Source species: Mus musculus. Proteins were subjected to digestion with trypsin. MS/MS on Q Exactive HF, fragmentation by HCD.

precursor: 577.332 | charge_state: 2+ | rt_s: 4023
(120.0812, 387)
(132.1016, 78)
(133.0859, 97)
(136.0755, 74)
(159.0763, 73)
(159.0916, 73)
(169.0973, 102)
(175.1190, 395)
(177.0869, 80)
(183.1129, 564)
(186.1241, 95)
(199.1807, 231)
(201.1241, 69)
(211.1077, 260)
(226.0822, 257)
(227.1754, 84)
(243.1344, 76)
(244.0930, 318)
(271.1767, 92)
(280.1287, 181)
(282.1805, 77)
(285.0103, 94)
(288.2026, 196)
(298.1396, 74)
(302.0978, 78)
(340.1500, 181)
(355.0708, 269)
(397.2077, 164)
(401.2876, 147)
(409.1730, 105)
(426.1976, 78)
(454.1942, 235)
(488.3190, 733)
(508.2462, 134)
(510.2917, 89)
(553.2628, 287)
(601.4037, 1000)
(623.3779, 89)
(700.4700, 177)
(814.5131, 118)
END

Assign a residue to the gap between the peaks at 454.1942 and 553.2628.
The separation is 99.0686, consistent with valine (V) at residue mass 99.0684.

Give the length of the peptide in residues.
Residues: 10.

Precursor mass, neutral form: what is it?
Result 1152.649 Da; calc: (m/z − 1.00728) × 2.

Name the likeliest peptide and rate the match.
[Gln->pyro-Glu]-QVENVLSLLR
How sure: secure
Alternatives: -

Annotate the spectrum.
175.1190 -> y1, 183.1129 -> a2, 199.1807 -> internal LL-CO, 201.1241 -> internal LS, 211.1077 -> b2, 226.0822 -> internal EN-H2O, 227.1754 -> internal LL, 244.0930 -> internal EN, 271.1767 -> y2-NH3, 288.2026 -> y2, 340.1500 -> b3, 401.2876 -> y3, 426.1976 -> a4, 454.1942 -> b4, 488.3190 -> y4, 553.2628 -> b5, 601.4037 -> y5, 700.4700 -> y6, 814.5131 -> y7

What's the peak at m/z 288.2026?
Ion y2 is the peak at m/z 288.2026: the last 2 residues (LR), charge 1+.